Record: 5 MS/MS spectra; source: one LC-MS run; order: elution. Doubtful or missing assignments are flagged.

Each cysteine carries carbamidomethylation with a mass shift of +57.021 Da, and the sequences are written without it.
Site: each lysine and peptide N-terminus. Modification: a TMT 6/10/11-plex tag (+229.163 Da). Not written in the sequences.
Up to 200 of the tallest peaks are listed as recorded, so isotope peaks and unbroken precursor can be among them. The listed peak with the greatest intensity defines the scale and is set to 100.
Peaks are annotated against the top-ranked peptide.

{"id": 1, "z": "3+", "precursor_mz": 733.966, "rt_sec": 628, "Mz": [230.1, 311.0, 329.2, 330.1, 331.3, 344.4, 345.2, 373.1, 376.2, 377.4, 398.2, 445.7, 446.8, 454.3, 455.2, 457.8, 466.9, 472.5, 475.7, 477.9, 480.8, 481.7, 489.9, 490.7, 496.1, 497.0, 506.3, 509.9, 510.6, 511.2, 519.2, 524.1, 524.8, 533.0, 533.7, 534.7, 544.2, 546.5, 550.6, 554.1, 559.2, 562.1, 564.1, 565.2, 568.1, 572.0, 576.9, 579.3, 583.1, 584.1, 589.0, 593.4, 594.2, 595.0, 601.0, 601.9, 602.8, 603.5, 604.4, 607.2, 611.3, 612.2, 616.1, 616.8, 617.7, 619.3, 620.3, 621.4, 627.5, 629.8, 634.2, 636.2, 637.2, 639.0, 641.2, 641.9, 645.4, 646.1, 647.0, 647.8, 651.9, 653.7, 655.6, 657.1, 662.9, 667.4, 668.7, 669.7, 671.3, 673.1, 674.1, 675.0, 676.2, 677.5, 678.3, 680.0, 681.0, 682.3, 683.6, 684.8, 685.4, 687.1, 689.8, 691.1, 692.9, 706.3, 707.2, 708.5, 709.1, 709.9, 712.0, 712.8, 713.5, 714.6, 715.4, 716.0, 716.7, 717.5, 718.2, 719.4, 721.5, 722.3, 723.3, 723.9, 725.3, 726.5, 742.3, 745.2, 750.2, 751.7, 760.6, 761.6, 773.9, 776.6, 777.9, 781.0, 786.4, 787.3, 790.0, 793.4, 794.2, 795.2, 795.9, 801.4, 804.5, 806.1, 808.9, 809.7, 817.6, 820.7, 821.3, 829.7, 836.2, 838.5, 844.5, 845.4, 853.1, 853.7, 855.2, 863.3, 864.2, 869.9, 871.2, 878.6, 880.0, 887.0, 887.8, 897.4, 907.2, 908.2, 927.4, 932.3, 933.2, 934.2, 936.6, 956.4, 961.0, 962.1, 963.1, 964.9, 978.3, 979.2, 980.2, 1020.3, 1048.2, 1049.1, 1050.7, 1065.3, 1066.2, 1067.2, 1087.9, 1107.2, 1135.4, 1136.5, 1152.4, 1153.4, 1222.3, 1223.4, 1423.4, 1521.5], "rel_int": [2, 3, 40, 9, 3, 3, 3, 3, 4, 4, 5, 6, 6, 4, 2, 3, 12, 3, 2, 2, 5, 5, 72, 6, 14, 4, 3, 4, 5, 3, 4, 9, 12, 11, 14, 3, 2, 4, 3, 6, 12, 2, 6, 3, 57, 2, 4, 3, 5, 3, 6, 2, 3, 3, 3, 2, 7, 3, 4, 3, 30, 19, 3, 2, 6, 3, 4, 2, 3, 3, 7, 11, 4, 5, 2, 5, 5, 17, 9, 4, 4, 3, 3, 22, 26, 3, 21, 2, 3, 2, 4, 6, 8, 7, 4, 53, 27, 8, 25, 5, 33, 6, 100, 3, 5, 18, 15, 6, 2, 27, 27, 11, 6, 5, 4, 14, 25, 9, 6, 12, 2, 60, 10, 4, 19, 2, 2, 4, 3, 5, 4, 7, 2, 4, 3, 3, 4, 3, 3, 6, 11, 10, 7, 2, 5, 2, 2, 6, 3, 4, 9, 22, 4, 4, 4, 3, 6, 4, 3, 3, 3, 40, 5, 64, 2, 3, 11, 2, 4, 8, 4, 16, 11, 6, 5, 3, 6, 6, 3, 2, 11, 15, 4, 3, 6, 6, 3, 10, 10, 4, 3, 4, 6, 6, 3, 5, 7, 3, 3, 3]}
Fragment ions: 329.2 = y3, 496.1 = y4, 583.1 = y5, 680.0 = y6, 794.2 = y7, 524.8 = y9²⁺, 568.1 = y10²⁺, 1222.3 = y11, 607.2 = b3, 706.3 = b4, 978.3 = b7, 489.9 = b7²⁺, 1065.3 = b8, 1152.4 = b9, 559.2 = y10-H2O²⁺, 712.0 = b12-H3PO4²⁺, 611.3 = b10-H2O²⁺ or y11²⁺, 497.0 = y4 13C, 681.0 = y6 13C, 1223.4 = y11 13C
ID: M[Oxidation]ETVSNASSSS[Phospho]NPSS[Phospho]PGR (weak); else M[Oxidation]ETVSNASSS[Phospho]SNPSS[Phospho]PGR (very weak); else M[Oxidation]ETVSNASS[Phospho]SSNPSS[Phospho]PGR (very weak)
The peaks do not settle the modification site.
Taxon: Mus musculus
Precursor neutral mass: 2198.876 Da

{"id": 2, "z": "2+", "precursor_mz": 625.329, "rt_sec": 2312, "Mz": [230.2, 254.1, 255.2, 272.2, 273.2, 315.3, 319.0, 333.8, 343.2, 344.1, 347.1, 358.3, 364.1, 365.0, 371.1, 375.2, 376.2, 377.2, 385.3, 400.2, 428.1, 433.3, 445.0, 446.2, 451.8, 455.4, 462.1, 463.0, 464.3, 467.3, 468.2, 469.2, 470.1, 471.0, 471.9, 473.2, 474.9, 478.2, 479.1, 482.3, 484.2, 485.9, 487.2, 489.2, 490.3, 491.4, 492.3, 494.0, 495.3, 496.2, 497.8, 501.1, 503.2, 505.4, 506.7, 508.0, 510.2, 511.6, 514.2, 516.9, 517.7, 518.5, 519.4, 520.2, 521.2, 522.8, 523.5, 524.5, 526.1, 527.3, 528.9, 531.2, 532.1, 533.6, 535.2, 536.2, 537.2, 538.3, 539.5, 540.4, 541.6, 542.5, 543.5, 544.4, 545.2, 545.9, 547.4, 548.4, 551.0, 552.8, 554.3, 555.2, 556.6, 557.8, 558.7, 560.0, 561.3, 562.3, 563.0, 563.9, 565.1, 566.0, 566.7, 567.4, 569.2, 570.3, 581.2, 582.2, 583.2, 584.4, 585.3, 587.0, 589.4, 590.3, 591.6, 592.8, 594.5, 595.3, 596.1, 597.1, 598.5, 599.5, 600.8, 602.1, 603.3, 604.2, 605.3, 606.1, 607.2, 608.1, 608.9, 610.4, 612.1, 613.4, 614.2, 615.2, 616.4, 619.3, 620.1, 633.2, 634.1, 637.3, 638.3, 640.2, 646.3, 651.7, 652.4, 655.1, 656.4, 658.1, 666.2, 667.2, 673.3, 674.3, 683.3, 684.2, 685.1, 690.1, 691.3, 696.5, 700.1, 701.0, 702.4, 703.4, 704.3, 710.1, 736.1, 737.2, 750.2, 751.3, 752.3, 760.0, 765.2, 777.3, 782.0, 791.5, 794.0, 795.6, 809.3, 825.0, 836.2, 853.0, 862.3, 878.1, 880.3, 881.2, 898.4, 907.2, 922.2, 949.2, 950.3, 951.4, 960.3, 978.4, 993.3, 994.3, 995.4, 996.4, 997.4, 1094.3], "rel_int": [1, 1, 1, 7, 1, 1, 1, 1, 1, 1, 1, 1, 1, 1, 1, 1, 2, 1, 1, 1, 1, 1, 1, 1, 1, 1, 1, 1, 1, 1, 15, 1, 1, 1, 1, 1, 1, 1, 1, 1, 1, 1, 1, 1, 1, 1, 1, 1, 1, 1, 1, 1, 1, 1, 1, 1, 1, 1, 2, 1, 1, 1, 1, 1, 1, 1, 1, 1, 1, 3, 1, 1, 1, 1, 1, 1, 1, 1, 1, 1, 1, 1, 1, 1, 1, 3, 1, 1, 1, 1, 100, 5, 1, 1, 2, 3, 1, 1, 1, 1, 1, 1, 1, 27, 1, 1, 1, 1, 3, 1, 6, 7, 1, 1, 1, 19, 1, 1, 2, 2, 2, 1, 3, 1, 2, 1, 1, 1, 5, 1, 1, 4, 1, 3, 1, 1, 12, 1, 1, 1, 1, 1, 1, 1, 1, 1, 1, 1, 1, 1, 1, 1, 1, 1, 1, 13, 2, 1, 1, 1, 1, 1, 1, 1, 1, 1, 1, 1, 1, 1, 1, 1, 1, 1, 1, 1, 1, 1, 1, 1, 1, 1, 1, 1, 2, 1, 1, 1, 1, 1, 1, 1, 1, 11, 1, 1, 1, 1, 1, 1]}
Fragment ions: 272.2 = y2, 468.2 = y4, 978.4 = b7, 597.1 = b4-H2O, 684.2 = b5-H3PO4, 880.3 = b7-H3PO4, 616.4 = parent-H2O²⁺, 469.2 = y4 13C, 685.1 = b5-H3PO4 13C, 881.2 = b7-H3PO4 13C
ID: LGNTS[Phospho]PVPR (moderate); else LGNT[Phospho]SPVPR (very weak)
The peaks do not settle the modification site.
Taxon: Mus musculus
Precursor neutral mass: 1248.643 Da

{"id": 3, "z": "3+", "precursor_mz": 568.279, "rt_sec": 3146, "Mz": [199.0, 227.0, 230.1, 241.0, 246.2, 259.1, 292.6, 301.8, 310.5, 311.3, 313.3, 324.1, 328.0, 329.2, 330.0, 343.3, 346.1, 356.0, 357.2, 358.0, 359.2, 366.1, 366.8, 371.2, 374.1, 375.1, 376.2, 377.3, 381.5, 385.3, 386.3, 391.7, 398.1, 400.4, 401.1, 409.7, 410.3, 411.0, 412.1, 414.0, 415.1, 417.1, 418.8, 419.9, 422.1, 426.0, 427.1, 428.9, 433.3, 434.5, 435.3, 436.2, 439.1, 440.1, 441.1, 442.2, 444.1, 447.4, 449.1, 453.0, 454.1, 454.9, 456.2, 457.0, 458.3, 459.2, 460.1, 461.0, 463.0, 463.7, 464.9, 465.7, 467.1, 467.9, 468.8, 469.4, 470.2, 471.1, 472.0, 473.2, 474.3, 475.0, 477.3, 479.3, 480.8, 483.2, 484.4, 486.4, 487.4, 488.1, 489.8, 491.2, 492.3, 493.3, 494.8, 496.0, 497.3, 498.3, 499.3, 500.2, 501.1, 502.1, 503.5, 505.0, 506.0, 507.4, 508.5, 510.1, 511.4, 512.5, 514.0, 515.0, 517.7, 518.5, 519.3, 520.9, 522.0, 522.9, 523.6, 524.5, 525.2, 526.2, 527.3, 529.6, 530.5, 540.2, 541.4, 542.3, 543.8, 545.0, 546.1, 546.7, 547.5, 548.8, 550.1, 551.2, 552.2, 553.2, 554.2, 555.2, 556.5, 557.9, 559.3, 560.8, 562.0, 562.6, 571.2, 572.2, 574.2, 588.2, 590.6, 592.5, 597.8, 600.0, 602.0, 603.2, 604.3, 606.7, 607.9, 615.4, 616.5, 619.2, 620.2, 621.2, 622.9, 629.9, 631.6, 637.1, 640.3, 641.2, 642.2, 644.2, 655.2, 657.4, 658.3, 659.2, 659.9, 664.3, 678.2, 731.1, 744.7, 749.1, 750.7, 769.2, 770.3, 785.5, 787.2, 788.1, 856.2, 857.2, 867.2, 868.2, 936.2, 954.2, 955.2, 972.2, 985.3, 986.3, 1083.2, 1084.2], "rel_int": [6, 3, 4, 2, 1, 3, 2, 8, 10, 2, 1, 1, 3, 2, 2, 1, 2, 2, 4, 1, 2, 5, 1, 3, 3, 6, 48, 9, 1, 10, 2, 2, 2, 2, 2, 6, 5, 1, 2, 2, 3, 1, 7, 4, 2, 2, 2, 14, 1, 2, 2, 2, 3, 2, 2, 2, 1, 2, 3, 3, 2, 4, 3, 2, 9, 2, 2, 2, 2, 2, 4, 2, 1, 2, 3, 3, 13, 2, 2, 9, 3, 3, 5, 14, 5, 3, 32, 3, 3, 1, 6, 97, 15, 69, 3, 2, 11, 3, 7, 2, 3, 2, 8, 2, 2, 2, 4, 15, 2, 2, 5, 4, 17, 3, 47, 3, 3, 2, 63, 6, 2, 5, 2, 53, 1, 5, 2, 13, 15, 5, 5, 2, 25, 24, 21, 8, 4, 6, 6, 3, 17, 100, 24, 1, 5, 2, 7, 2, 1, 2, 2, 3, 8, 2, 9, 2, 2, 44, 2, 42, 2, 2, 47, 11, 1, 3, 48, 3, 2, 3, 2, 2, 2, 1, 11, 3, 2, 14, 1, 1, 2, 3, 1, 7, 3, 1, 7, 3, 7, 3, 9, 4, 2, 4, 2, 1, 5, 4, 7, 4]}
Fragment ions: 376.2 = y1, 491.2 = y2, 620.2 = y3, 310.5 = y3²⁺, 458.3 = b2, 571.2 = b3, 867.2 = b5, 542.3 = b7²⁺, 606.7 = b8²⁺, 664.3 = b9²⁺, 473.2 = y2-H2O, 517.7 = y7-H3PO4²⁺, 640.3 = b4-H3PO4, 385.3 = b5-H3PO4²⁺, 428.9 = b6-H3PO4²⁺, 493.3 = b7-H3PO4²⁺, 615.4 = b9-H3PO4²⁺, 557.9 = b8-H3PO4²⁺ or y7-H2O²⁺, 377.3 = y1 13C, 459.2 = b2 13C, 474.3 = y2-H2O 13C, 492.3 = y2 13C, 572.2 = b3 13C, 621.2 = y3 13C, 868.2 = b5 13C
ID: VELS[Phospho]ESEEDK (weak); else VELSES[Phospho]EEDK (weak)
The peaks do not settle the modification site.
Taxon: Mus musculus
Precursor neutral mass: 1701.815 Da

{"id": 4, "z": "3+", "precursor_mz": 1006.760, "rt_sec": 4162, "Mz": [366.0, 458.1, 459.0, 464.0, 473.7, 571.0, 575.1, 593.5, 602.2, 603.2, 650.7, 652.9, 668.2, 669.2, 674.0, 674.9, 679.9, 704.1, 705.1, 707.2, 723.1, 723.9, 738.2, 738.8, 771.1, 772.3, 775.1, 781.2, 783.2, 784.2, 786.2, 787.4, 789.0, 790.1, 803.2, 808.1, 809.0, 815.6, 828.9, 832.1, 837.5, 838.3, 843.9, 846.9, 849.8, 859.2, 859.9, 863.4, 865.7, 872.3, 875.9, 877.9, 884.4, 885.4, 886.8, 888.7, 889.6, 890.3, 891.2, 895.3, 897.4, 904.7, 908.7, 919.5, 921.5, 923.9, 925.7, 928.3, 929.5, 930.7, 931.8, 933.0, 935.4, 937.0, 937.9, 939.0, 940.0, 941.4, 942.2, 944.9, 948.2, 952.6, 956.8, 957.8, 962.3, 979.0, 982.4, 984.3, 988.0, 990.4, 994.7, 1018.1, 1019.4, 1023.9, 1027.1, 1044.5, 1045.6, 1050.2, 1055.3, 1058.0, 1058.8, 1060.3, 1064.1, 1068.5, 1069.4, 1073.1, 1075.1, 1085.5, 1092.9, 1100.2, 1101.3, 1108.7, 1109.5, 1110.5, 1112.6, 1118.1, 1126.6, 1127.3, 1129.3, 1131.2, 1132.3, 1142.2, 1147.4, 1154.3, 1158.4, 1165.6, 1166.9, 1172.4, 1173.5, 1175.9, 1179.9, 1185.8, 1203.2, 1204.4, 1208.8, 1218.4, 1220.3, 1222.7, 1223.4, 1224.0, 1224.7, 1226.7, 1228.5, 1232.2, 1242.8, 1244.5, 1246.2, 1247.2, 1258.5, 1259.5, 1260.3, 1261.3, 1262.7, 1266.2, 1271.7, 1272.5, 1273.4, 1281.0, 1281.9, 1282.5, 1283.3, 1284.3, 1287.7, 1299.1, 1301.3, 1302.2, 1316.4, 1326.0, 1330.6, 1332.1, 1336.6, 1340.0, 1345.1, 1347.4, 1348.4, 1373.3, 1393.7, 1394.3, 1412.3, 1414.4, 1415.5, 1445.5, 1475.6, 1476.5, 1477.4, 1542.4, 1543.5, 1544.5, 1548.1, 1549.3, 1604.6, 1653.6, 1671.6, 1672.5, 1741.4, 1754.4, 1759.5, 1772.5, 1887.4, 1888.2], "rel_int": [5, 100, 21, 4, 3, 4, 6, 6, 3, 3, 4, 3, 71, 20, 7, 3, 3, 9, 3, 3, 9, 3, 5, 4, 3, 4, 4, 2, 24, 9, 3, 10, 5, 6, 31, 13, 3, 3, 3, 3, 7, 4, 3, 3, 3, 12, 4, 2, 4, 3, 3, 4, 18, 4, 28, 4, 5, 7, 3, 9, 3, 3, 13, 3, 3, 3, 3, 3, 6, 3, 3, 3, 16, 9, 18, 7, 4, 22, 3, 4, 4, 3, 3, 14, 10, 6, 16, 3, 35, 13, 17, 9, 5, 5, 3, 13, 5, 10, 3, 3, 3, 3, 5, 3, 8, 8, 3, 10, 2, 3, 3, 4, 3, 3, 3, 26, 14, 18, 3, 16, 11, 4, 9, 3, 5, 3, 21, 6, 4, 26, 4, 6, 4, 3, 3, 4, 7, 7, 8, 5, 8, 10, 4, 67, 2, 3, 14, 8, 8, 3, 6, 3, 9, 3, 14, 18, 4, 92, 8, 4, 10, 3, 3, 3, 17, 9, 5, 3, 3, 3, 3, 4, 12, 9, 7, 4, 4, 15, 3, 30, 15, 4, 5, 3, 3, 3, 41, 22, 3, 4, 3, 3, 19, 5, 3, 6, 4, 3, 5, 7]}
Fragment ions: 458.1 = y4, 668.2 = y6, 783.2 = y7, 884.4 = y8, 1044.5 = y9, 1131.2 = y10, 1347.4 = y12, 1475.6 = y13, 738.2 = y13²⁺, 1604.6 = y14, 859.2 = y15²⁺, 575.1 = b3, 704.1 = b4, 803.2 = b5, 1172.4 = b8, 1301.3 = b9, 1414.4 = b10, 1543.5 = b11, 1671.6 = b12, 1772.5 = b13, 886.8 = b13²⁺, 988.0 = b15²⁺, 1175.9 = b18²⁺, 1224.7 = b19²⁺, 1281.0 = b20²⁺, 1394.3 = b22²⁺, 872.3 = b6-H3PO4, 1154.3 = b8-H2O, 1283.3 = b9-H2O, 1445.5 = b11-H3PO4, 787.4 = b12-H3PO4²⁺, 895.3 = b14-H3PO4²⁺, 935.4 = b14-H2O²⁺, 1127.3 = b18-H3PO4²⁺, 1166.9 = b18-H2O²⁺, 1232.2 = b20-H3PO4²⁺, 1345.1 = b22-H3PO4²⁺, 459.0 = y4 13C, 669.2 = y6 13C, 705.1 = b4 13C, 784.2 = y7 13C, 885.4 = y8 13C, 1045.6 = y9 13C, 1132.3 = y10 13C, 1284.3 = b9-H2O 13C, 1302.2 = b9 13C, 1348.4 = y12 13C, 1415.5 = b10 13C, 1476.5 = y13 13C, 1544.5 = b11 13C, 1672.5 = b12 13C
ID: ESEEVS[Phospho]DSELEQTDSCTDPLPEGR (moderate); else ESEEVSDS[Phospho]ELEQTDSCTDPLPEGR (very weak); else ES[Phospho]EEVSDSELEQTDSCTDPLPEGR (very weak)
The peaks do not settle the modification site.
Taxon: Mus musculus
Precursor neutral mass: 3017.258 Da

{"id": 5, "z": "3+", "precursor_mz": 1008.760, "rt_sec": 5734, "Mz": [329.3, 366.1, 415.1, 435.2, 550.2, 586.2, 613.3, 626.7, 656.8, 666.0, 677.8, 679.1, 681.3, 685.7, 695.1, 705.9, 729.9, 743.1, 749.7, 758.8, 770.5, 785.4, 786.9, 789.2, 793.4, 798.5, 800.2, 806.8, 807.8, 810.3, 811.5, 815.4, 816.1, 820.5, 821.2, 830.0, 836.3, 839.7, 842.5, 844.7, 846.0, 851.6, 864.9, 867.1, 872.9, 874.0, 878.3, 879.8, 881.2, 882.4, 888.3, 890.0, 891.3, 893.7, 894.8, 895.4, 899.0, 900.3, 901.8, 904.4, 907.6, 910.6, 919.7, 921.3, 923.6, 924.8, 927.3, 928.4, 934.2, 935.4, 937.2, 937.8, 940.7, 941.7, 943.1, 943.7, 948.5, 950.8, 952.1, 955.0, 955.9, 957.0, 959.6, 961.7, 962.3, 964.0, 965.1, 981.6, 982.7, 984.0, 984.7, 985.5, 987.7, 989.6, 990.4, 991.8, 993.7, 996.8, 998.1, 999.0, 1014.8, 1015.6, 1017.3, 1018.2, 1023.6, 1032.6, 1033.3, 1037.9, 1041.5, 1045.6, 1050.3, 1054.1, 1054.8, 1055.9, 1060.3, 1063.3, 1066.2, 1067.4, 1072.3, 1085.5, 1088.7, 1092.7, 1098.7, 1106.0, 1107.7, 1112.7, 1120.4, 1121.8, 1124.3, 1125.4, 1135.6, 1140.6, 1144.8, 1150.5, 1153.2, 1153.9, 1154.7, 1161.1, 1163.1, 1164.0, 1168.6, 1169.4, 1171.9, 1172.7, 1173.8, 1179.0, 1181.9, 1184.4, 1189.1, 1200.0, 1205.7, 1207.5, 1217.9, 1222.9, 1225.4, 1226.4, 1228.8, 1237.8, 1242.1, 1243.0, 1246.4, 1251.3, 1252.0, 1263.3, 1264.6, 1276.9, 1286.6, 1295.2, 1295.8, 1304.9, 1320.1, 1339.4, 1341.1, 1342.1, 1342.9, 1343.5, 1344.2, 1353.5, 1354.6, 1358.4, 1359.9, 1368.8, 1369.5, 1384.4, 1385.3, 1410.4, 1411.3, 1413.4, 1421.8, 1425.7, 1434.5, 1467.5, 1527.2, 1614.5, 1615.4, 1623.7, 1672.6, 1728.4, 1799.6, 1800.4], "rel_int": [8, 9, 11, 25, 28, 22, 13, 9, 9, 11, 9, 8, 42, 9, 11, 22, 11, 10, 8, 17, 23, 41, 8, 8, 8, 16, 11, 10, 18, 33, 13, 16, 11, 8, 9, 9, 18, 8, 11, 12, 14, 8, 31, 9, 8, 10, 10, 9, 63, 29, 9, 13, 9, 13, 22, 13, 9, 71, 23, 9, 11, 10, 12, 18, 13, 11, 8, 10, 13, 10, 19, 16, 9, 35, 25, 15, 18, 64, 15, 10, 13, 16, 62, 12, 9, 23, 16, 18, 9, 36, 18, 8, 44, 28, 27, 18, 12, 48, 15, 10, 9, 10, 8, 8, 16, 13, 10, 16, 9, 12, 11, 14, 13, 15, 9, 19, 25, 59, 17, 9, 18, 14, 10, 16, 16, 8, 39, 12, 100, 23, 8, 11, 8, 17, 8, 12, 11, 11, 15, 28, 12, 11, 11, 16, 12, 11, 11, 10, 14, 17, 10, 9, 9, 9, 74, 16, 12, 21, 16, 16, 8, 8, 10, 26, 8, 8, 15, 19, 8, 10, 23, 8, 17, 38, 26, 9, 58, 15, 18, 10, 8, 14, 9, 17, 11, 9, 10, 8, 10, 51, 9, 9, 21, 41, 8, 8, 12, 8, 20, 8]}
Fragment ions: 435.2 = y3, 550.2 = y4, 681.3 = y5, 810.3 = y6, 881.2 = y7, 1067.4 = y9, 1124.3 = y10, 1225.4 = y11, 1353.5 = y13, 1410.4 = y14, 705.9 = y14²⁺, 770.5 = y15²⁺, 878.3 = y17²⁺, 1120.4 = y21²⁺, 1184.4 = y22²⁺, 586.2 = b3, 785.4 = b5, 1384.4 = b10, 1614.5 = b12, 836.3 = b13²⁺, 1728.4 = b14, 864.9 = b14²⁺, 1799.6 = b15, 950.8 = b16²⁺, 1072.3 = b19²⁺, 1425.7 = b25²⁺, 1339.4 = y25-H2O²⁺, 1251.3 = b9-H2O, 901.8 = b16-H3PO4²⁺, 1189.1 = b22-H3PO4²⁺, 1246.4 = b23-H3PO4²⁺, 1320.1 = b24-H3PO4²⁺, 900.3 = b15²⁺ or b6, 1125.4 = y10 13C, 1226.4 = y11 13C, 1385.3 = b10 13C, 1615.4 = b12 13C, 1800.4 = b15 13C
ID: VQEAQDSDS[Phospho]DTEGGATGGEAEMDFLR (weak); else VQEAQDS[Phospho]DSDTEGGATGGEAEMDFLR (very weak); else VQEAQDSDSDT[Phospho]EGGATGGEAEMDFLR (very weak)
The peaks do not settle the modification site.
Taxon: Mus musculus
Precursor neutral mass: 3023.258 Da

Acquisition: The sample was sourced from Mus musculus. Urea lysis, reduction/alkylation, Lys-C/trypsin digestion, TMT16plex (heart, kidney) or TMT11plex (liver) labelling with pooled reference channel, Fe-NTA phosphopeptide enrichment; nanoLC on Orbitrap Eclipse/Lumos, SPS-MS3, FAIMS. Cleavage enzyme: trypsin. The fragmentation method was CID. Fragments were measured at unit resolution, so match them within 0.5 m/z.